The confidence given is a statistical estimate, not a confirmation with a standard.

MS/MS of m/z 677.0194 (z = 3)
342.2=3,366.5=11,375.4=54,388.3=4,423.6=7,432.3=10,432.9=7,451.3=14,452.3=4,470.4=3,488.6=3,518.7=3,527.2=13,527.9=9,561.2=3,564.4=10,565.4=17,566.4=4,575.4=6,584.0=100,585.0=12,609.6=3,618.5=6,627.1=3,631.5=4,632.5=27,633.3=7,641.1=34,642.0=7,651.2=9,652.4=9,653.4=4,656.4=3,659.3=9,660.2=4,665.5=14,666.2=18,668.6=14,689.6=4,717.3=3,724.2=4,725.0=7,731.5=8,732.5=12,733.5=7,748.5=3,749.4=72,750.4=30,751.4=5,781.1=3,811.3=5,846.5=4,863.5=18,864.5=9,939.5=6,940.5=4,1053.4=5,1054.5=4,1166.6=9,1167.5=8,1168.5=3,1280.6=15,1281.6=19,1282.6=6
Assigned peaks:
584.0  b7++
749.4  y4+
375.4  y4++
641.1  b8++
750.4  y4+ isotope
863.5  y5+
565.4  y2+
1280.6  b8+
451.3  y1+
527.2  b6++
564.4  b2+
432.3  y5++
1166.6  b7+
864.5  y5+ isotope
652.4  y3+
651.2  b3+
1167.5  b7+ isotope
731.5  y4-H2O+
939.5  b5+
811.3  b4+
1053.4  b6+
846.5  y5-NH3+
653.4  y3+ isotope
940.5  b5+ isotope
566.4  y2+ isotope
452.3  y1+ isotope
1054.5  b6+ isotope
Shortlist:
1. [+304.2071]-C[+57.0215]VSC[+57.0215]QNLNPSNK[+304.2071] [0.99]
Modifications: a TMTpro tag on the N-terminus, carbamidomethylation on C1, carbamidomethylation on C4 and a TMTpro tag on K12; Chemical formula: C71[13C]14H143N21[15N]4O27S2; Matched intensity: 64%; Cleavages seen: 10 of 11; Protein: E3 SUMO-protein ligase RanBP2 (RANBP2, P49792); Order not shown by the fragments: C1-V2

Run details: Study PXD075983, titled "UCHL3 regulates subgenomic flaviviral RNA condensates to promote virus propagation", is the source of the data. The sample originates from Homo sapiens. The digesting enzyme was trypsin. Measured on Q Exactive HF (CID). Low-resolution MS/MS; allow 0.5 m/z on fragment masses.